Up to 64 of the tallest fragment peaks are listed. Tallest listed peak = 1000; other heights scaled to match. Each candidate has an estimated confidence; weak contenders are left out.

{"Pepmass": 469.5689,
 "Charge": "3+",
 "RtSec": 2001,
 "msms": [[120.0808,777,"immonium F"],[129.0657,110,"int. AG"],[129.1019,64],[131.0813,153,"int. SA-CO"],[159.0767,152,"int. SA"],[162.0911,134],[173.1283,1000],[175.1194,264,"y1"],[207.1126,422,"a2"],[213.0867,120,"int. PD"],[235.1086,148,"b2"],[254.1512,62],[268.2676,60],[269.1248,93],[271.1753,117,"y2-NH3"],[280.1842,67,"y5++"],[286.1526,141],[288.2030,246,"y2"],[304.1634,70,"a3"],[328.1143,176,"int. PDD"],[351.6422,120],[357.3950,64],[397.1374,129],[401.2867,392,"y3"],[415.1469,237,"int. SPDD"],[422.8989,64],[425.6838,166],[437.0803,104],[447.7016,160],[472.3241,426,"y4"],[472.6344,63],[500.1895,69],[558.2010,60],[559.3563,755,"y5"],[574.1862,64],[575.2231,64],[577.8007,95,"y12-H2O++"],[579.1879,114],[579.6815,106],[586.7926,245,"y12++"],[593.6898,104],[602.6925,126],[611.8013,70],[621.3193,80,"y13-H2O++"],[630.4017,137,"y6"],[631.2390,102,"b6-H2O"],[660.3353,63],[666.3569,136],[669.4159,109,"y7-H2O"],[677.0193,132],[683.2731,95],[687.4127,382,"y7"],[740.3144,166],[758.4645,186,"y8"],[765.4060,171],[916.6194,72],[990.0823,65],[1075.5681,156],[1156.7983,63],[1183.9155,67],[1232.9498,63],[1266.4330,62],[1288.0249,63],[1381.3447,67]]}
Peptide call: FSPDDSAGASALLR
Confidence in the match: 99%
Intensity explained: 56%
Protein match: Thyroglobulin (TG, P01266)
Organism: Homo sapiens
Order not shown by the fragments: F1-S2, P3-S6

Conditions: The sample analysed here came from Homo sapiens. Proteins were cut into peptides with trypsin. These are HCD spectra.